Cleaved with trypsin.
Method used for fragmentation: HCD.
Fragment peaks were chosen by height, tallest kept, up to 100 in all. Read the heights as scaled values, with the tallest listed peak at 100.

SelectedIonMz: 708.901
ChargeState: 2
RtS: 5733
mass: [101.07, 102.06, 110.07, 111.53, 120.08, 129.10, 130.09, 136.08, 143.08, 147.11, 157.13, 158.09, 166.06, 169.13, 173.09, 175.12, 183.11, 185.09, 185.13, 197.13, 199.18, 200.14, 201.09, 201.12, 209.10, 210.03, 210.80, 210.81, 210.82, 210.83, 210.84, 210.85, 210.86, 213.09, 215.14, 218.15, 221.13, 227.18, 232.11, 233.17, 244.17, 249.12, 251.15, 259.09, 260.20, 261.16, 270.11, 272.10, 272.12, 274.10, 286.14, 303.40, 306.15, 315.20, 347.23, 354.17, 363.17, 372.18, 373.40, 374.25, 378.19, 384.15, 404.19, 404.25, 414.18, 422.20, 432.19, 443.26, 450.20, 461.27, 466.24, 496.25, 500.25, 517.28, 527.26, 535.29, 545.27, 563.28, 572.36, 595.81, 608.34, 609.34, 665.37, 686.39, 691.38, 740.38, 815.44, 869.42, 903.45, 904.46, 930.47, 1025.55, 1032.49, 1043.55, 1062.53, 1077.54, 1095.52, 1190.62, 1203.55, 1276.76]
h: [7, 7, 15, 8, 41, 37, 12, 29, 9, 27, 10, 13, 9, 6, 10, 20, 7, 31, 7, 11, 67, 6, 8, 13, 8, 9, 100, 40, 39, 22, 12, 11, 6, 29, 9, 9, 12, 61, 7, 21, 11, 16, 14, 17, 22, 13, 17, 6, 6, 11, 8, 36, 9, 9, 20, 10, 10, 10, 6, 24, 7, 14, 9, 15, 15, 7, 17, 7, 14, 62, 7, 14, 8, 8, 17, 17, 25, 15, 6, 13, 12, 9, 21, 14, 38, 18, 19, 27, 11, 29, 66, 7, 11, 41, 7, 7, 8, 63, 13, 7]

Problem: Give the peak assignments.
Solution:
ion	m/z
y1+	147.11
y2+	218.15
y3+	315.20
y5+	572.36
y6+	686.39
y7+	815.44
y8+	930.47
y9+	1043.55
y10+	1190.62
y10++	595.81
b2+	227.18
b3+	374.25
y1-H2O+	129.10
y1-NH3+	130.09
y2-H2O+	200.14
y2-NH3+	201.12
y9-H2O+	1025.55
a2+	199.18
immonium E	102.06
immonium F	120.08

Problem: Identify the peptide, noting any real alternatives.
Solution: ILFLDENTRPAK
Confidence in the match: very strong, 99%
Runners-up: none

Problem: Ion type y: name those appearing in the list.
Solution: y1, y2, y3, y5, y6, y7, y8, y9 and y10.

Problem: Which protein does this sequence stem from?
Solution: CD109 antigen (Tep2, Q9NFV7), residues 135 to 146 (not unique: other genes encoding it, 1).